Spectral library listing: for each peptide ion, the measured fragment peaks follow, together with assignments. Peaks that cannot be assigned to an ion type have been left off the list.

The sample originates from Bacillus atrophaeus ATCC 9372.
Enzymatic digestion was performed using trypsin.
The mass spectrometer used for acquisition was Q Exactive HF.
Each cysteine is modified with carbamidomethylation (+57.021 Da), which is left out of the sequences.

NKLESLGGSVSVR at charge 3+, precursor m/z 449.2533
102.055(0.585) E immonium
175.119(0.367) y1
257.161(0.282) y2-NH3
361.219(0.796) y3
460.288(0.457) y4
547.318(0.237) y5
554.290(0.217) b5-H2O
572.302(0.413) b5
604.340(0.384) y6
661.362(1.000) y7
Estimated probability: 99%